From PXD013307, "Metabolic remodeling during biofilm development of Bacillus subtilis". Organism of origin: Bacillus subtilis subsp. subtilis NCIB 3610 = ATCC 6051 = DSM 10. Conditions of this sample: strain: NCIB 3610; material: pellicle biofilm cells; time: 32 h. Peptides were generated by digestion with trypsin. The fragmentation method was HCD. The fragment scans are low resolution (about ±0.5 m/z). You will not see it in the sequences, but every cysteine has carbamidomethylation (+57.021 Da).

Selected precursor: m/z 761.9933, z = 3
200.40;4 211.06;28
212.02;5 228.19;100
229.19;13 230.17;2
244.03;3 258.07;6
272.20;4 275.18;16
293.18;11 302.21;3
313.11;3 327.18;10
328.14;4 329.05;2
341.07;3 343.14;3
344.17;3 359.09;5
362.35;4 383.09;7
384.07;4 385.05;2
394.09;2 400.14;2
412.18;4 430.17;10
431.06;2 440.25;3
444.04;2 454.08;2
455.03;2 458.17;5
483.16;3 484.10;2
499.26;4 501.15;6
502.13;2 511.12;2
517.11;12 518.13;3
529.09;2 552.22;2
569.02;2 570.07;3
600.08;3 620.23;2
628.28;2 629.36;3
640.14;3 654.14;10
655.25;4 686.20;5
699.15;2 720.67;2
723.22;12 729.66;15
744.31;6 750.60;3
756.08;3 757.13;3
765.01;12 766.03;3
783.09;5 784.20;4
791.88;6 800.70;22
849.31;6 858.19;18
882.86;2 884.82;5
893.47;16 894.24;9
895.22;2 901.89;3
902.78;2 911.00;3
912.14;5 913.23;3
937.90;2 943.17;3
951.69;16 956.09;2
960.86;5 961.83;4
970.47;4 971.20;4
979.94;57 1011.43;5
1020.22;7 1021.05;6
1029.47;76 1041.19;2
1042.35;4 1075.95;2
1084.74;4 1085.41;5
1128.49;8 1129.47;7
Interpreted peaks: 293.18 (y2+ +HH); 430.17 (y3+ +H); 517.11 (y4+ +S); 654.14 (y5+ +H); 1128.49 (y9+); 729.66 (y12++ +SNQ); 765.01 (y13++ +A); 800.70 (y14++ +A); 858.19 (y15++ +D); 893.47 (y16++ +A); 228.19 (b2+ +VQ); 327.18 (b3+ +V); 275.18 (y2-H2O+); 211.06 (b2-NH3+); 431.06 (y3+ isotope); 518.13 (y4+ isotope); 655.25 (y5+ isotope); 1129.47 (y9+ isotope)
Sequence: VQVGDADAASNQSEEEHSHHH
Reliability: 99%
PTMs: none | Molecular formula: C91H134N32O38 | Calculated mass: 2282.9537 Da | Error: +1.9 ppm | Matched intensity: 40% | Bonds covered: 12 of 20 | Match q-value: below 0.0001 | Neutral mass: 2282.958 Da | Residues whose order the peaks leave open: V1-Q2, G4-D5, S10-Q12, S13-E16